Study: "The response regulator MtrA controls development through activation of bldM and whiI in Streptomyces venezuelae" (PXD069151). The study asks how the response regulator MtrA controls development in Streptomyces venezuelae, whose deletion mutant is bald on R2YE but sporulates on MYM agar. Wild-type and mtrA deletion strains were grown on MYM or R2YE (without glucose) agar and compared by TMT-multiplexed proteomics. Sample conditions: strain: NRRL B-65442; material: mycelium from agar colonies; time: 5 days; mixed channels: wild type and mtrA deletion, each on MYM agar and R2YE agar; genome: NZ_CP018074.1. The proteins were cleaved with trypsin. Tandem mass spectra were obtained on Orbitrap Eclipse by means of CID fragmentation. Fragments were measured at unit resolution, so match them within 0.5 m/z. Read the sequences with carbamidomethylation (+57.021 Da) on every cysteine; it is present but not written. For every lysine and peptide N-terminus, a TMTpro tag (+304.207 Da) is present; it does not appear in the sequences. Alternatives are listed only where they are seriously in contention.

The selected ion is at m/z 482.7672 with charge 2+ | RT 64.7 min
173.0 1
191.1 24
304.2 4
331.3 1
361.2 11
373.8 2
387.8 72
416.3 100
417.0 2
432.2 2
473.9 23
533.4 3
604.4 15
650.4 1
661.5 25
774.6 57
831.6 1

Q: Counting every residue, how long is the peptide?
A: It has 7 residues.

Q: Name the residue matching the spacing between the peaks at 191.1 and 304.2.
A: It works out to 113.1, which fits leucine or isoleucine (L/I) (residue mass 113.1).

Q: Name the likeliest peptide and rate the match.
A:
#1 DLAGLGD (99%)

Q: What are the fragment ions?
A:
191.1  y2
304.2  y3
361.2  y4
432.2  y5
473.9  precursor-H2O 2+
533.4  b2
604.4  b3
661.5  b4
774.6  b5
831.6  b6

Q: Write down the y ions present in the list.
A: y2, y3, y4 and y5.

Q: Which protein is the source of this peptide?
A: DUF2092 domain-containing protein (DEJ46_16385, A0A5P2AQQ3), residues 296 to 302; the same sequence is also encoded elsewhere (other genes: 4).

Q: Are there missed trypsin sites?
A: No.